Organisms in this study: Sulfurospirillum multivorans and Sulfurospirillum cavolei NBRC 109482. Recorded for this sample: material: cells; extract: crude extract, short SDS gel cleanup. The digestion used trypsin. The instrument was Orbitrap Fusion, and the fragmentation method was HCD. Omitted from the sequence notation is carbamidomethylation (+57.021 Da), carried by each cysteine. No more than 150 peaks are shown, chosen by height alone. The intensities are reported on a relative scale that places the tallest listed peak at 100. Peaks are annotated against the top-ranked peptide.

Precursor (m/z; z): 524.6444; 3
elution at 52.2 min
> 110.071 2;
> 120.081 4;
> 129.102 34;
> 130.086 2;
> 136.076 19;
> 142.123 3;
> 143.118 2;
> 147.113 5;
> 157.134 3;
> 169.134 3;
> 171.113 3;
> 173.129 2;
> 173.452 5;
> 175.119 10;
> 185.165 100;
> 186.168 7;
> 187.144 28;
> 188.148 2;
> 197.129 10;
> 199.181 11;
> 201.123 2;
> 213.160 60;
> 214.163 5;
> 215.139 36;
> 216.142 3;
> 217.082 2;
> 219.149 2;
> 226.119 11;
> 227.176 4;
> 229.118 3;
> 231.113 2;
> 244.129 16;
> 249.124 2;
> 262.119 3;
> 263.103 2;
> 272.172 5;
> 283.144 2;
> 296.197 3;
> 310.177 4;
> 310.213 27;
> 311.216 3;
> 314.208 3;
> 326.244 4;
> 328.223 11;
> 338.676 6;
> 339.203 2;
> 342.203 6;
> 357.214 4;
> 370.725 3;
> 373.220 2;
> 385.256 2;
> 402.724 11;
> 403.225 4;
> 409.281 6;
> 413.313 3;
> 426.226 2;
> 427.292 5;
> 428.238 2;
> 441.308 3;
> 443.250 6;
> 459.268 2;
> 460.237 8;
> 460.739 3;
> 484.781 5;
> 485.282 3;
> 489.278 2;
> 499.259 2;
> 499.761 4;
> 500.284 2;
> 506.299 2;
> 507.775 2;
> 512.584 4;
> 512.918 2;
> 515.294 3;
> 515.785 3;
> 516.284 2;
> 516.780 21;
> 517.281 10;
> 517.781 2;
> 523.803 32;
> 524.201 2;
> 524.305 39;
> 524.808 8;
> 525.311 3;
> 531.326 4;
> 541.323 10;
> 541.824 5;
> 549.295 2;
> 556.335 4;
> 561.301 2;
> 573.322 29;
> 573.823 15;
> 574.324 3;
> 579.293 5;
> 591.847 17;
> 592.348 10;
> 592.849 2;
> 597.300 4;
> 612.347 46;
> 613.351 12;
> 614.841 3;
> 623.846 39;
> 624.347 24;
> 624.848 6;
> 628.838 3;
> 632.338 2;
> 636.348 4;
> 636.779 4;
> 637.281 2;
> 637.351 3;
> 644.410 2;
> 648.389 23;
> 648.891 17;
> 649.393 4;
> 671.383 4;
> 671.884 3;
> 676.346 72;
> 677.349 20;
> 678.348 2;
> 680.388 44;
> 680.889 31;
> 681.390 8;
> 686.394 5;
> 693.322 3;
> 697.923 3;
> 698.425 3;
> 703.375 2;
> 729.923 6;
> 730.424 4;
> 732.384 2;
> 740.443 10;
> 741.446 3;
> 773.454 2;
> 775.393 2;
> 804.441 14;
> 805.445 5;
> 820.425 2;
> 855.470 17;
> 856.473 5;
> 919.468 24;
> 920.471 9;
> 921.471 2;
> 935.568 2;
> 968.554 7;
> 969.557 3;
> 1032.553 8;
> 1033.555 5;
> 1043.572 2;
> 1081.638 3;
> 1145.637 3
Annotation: 173.129 = int SL-28; 175.119 = y_1; 185.165 = a_2; 186.168 = a_2 M+1; 187.144 = int IT-28; 188.148 = int IT-28 M+1; 197.129 = int IT-18; 199.181 = int LI-28; 201.123 = int SL; 213.160 = b_2; 214.163 = b_2 M+1; 215.139 = int IT; 216.142 = int IT M+1; 227.176 = int LI; 229.118 = int ID; 244.129 = int DK; 296.197 = int VIT-18; 310.213 = int ITL-18; 311.216 = int ITL-18 M+1; 314.208 = int VIT; 326.244 = b_3; 328.223 = int ITL; 338.676 = y_6^2; 342.203 = int LID; 357.214 = int IDK; 370.725 = y_7-64^2; 402.724 = y_7^2; 403.225 = y_7^2 M+1; 409.281 = b_4-18; 427.292 = b_4; 428.238 = y_8-64^2; 441.308 = int ITLI; 443.250 = int TLID; 460.237 = y_8^2; 460.739 = y_8^2 M+1; 484.781 = y_9-64^2; 485.282 = y_9-64^2 M+1; 507.775 = y_9-18^2; 515.294 = y_5-64; 516.780 = y_9^2; 517.281 = y_9^2 M+1; 517.781 = y_9^2 M+2; 541.323 = y_10-64^2; 541.824 = y_10-64^2 M+1; 573.322 = y_10^2; 573.823 = y_10^2 M+1; 574.324 = y_10^2 M+2; 579.293 = y_5; 591.847 = y_11-64^2; 592.348 = y_11-64^2 M+1; 592.849 = y_11-64^2 M+2; 612.347 = y_6-64; 613.351 = y_6-64 M+1; 614.841 = y_11-18^2; 623.846 = y_11^2; 624.347 = y_11^2 M+1; 624.848 = y_11^2 M+2; 648.389 = y_12-64^2; 648.891 = y_12-64^2 M+1; 649.393 = y_12-64^2 M+2; 671.383 = y_12-18^2; 671.884 = y_12-18^2 M+1; 676.346 = y_6; 677.349 = y_6 M+1; 678.348 = y_6 M+2; 680.388 = y_12^2; 680.889 = y_12^2 M+1; 681.390 = y_12^2 M+2; 697.923 = y_13-64^2; 698.425 = y_13-64^2 M+1; 729.923 = y_13^2; 730.424 = y_13^2 M+1; 740.443 = y_7-64; 741.446 = y_7-64 M+1; 804.441 = y_7; 805.445 = y_7 M+1; 855.470 = y_8-64; 856.473 = y_8-64 M+1; 919.468 = y_8; 920.471 = y_8 M+1; 921.471 = y_8 M+2; 968.554 = y_9-64; 969.557 = y_9-64 M+1; 1032.553 = y_9; 1033.555 = y_9 M+1; 1081.638 = y_10-64; 1145.637 = y_10
Possible sequences: {"LVITLIDKPGSLM[+15.9949]R": "99%"}
Calculated monoisotopic mass: 1570.9116 Da
Intensity explained: 78%
Bond coverage: 10 of 13
Taxon: Sulfurospirillum multivorans
Stretches of unproven order: G10-M13